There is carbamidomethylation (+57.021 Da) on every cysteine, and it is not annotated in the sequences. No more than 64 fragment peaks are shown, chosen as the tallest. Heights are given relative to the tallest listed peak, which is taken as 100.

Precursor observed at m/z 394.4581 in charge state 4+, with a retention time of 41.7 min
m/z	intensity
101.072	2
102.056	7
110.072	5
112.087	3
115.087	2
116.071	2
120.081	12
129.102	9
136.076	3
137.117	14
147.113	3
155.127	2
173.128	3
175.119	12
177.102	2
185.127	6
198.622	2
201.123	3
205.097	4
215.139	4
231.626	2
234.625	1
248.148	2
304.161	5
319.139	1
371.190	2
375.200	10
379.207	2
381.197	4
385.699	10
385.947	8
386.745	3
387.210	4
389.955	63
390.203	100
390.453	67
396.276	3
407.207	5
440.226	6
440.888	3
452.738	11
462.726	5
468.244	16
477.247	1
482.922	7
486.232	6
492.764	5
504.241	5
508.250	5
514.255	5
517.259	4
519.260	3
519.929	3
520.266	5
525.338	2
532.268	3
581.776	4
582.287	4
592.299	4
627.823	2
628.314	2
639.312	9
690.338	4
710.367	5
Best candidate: QKREEMRLEAER - 99%
Chemical formula: C63H111N23O22S
Monoisotopic mass: 1573.7995 Da
Explained intensity: 64%
Protein: Caldesmon (CALD1, Q05682)
Protein positions: 13-24
Taxon: Homo sapiens
Precursor neutral mass: 1573.803 Da
Order not shown by the fragments: M6-L8
Interpreted peaks: 175.119 (y(1)), 304.161 (y(2)), 375.200 (y(3)), 504.241 (y(4)), 452.738 (y(7)++), 517.259 (y(8)++), 581.776 (y(9)++), 440.226 (y(10)+++), 482.922 (y(11)+++), 486.232 (y(4)-H2O), 508.250 (y(8)-H2O++), 120.081 (b(2)-H2O++), 198.622 (b(3)-NH3++), 592.299 (b(9)-NH3++), 627.823 (b(10)-NH3++), 101.072 (a(1)), 389.955 (parent-H2O++++), 390.203 (parent-NH3++++), 102.056 (imm. E), 112.087 (imm. R-NH3), 390.453 (parent-NH3++++ isotope)

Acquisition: Sample organism: Homo sapiens. Digestion of the proteins employed trypsin. Fragmentation technique: HCD.